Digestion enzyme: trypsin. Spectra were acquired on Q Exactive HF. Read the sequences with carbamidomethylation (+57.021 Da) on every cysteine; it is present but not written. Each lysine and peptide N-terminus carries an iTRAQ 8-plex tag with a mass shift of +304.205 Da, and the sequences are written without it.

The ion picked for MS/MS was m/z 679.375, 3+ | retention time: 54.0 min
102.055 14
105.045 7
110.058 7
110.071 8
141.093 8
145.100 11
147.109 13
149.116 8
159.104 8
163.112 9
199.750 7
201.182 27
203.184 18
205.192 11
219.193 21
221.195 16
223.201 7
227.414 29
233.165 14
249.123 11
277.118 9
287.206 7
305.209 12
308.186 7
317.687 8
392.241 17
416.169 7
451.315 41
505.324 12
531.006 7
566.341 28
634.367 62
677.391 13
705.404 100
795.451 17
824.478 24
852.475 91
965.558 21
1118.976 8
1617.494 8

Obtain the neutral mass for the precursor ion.
Computed: 2035.103 Da. Method: (m/z − 1.00728) × 3.

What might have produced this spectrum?
  SLEAFIFETQDK (99%)

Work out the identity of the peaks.
102.055 → Imm-E
249.123 → internal-FE-CO
277.118 → internal-FE
305.209 → cleaved tag
392.241 → b1+
451.315 → y1+
505.324 → b2+
566.341 → y2+
634.367 → b3+
705.404 → b4+
795.451 → y4+
824.478 → a5+
852.475 → b5+
965.558 → b6+

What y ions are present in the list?
y1, y2 and y4.

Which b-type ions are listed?
b1, b2, b3, b4, b5 and b6.

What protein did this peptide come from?
Hypoxia up-regulated protein 1 (A0A8C2R972), residues 793 to 804 (not unique: other genes encoding it, 4).